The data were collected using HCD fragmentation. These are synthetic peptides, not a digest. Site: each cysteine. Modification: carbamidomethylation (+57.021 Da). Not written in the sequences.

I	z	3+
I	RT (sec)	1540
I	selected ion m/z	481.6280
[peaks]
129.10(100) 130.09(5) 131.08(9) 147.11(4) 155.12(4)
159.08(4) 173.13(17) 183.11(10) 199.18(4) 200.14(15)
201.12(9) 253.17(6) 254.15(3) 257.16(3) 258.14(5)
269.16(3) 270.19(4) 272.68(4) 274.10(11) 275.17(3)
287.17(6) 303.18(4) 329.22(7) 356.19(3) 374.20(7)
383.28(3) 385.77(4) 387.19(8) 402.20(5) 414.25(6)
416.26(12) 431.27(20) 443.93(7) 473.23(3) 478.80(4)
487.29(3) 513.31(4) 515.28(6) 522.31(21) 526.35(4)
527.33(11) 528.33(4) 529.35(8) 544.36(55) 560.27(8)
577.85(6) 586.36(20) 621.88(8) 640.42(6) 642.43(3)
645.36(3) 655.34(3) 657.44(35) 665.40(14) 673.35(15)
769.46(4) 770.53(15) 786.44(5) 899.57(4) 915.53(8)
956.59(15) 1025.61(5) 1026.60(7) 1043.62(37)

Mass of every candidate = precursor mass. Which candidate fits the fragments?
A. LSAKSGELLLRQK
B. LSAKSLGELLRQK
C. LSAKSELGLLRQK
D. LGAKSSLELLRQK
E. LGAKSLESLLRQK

Which one? A, LSAKSGELLLRQK. In terms of matched b and y ions, the counts are 21 for A, 17 for B, 17 for C, 10 for D and 9 for E.

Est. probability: 0.99
Ion assignments: y_1-H2O 129.10, y_1-NH3 130.09, SA-CO internal 131.08, y_1 147.11, SA internal 159.08, a_2 173.13, b_2-H2O 183.11, AK internal 200.14, b_2 201.12, b_3-H2O 254.15, y_2-H2O 257.16, y_2-NH3 258.14, SAK-H2O internal 269.16, LR internal 270.19, y_4++ 272.68, SGE internal 274.10, y_2 275.17, SAK internal 287.17, y_5++ 329.22, SAKS internal 374.20, LLR internal 383.28, y_6++ 385.77, SGEL internal 387.19, KSGE internal 402.20, y_3-NH3 414.25, y_3 431.27, y_12+++ 443.93, y_8++ 478.80, b_5 487.29, y_9-H2O++ 513.31, y_9++ 522.31, y_4-H2O 526.35, y_4-NH3 527.33, y_4 544.36, y_10-NH3++ 577.85, y_10++ 586.36, y_11++ 621.88, y_5-NH3 640.42, a_7 645.36, b_7-H2O 655.34, y_5 657.44, y_12++ 665.40, b_7 673.35, y_6 770.53, b_8 786.44, y_7 899.57, y_8 956.59, y_9-H2O 1025.61, y_9-NH3 1026.60, y_9 1043.62